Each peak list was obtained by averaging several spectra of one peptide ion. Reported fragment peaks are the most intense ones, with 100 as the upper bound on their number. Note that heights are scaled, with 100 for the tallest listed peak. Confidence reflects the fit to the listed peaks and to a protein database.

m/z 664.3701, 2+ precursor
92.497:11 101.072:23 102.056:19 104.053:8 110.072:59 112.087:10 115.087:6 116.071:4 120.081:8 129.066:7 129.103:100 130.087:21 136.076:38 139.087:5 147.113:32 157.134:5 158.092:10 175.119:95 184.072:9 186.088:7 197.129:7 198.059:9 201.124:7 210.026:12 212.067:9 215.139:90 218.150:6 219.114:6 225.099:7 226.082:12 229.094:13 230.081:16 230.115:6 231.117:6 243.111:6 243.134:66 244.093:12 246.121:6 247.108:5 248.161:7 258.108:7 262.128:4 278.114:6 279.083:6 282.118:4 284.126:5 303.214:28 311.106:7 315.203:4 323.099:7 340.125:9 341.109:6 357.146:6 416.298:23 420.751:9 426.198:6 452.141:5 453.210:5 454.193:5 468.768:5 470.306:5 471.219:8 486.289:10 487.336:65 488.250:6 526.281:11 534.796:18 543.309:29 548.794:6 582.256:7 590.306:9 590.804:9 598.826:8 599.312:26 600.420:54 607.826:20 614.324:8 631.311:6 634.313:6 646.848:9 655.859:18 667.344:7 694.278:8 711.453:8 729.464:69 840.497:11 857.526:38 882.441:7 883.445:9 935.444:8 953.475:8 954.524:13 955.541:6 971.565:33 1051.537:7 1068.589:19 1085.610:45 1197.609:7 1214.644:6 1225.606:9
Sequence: LENNQEIALKR - high
Mods: none
Molecular formula: C56H98N18O19
Monoisotopic mass: 1326.7256 Da
Explained intensity: 59%
Order not shown by the fragments: none
What each peak is: y1 (175.119), y2 (303.214), y3 (416.298), y4 (487.336), y5 (600.420), y6 (729.464), y7 (857.526), y8 (971.565), y8++ (486.289), y9 (1085.610), y9++ (543.309), y10 (1214.644), y10++ (607.826), b2 (243.134), b4 (471.219), y1-NH3 (158.092), y4-NH3 (470.306), y6-H2O (711.453), y7-NH3 (840.497), y7-NH3++ (420.751), y9-NH3 (1068.589), y9-NH3++ (534.796), y10-H2O++ (598.826), y10-NH3++ (599.312), b4-H2O (453.210), b4-NH3 (454.193), b5-NH3 (582.256), a2 (215.139), precursor-NH3++ (655.859), internal-EN-H2O (226.082), internal-NN (229.094), internal-QE-CO (230.115), internal-NQ (243.111), internal-EN (244.093), internal-QE (258.108), imm(Q) (101.072), imm(E) (102.056), imm(R-NH3) (112.087)

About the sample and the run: Sample from Escherichia coli. Fragmentation was done with HCD.